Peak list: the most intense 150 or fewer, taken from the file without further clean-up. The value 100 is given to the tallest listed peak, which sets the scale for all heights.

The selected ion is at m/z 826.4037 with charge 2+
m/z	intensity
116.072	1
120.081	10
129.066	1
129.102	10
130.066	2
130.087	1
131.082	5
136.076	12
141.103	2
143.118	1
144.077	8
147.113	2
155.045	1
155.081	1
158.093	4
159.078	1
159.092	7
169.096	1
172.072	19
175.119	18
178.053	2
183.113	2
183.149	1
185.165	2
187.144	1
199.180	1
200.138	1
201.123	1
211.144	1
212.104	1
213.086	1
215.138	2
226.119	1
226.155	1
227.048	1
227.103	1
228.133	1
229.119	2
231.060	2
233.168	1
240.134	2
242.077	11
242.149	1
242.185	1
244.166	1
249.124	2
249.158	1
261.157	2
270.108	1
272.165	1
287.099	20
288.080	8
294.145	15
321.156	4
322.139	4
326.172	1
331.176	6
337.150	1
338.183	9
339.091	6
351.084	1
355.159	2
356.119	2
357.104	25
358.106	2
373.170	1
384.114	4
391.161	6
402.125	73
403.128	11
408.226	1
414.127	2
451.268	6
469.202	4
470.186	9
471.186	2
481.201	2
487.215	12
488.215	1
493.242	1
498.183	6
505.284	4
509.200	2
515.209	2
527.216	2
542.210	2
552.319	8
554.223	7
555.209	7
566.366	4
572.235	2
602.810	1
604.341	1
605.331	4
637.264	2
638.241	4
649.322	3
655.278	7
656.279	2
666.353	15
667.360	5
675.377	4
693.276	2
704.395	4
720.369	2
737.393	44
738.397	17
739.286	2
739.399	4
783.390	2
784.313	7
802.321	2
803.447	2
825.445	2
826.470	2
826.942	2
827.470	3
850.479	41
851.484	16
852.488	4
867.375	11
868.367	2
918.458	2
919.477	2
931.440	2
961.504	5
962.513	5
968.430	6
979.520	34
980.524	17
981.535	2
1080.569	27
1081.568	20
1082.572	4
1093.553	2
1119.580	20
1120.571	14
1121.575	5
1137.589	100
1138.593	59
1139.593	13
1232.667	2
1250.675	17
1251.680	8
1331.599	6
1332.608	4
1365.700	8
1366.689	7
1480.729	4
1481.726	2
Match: [Carbamidomethyl]-GGDDLGTEIANTLYR, probability 0.55
Neutral mass: 1650.793 Da
Assigned peaks: 131.082 -> internal-GT-CO, 136.076 -> Imm-Y, 144.077 -> a2, 158.093 -> y1-NH3, 159.078 -> internal-GT, 172.072 -> b2, 175.119 -> y1, 187.144 -> internal-TL-CO, 201.123 -> internal-DL-CO, 215.138 -> internal-TL, 229.119 -> internal-DL, 231.060 -> internal-DD, 287.099 -> b3, 321.156 -> y2-NH3, 338.183 -> y2, 384.114 -> b4-H2O, 402.125 -> b4, 403.128 -> b4 M+1, 451.268 -> y3, 487.215 -> a5, 488.215 -> a5 M+1, 515.209 -> b5, 552.319 -> y4, 554.223 -> b6-H2O, 572.235 -> b6, 666.353 -> y5, 667.360 -> y5 M+1, 720.369 -> y6-NH3, 737.393 -> y6, 738.397 -> y6 M+1, 739.399 -> y6 M+2, 784.313 -> b8-H2O, 802.321 -> b8, 850.479 -> y7, 851.484 -> y7 M+1, 852.488 -> y7 M+2, 961.504 -> y8-H2O, 962.513 -> y8-H2O M+1, 968.430 -> b10-H2O, 979.520 -> y8, 980.524 -> y8 M+1, 981.535 -> y8 M+2, 1080.569 -> y9, 1081.568 -> y9 M+1, 1082.572 -> y9 M+2, 1119.580 -> y10-H2O, 1137.589 -> y10, 1138.593 -> y10 M+1, 1139.593 -> y10 M+2, 1232.667 -> y11-H2O, 1250.675 -> y11, 1251.680 -> y11 M+1, 1365.700 -> y12, 1480.729 -> y13, 1481.726 -> y13 M+1

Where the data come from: The biological source of the sample is Homo sapiens. Digestion: trypsin. Peptides were fragmented with HCD and the spectra were recorded on Q Exactive HF.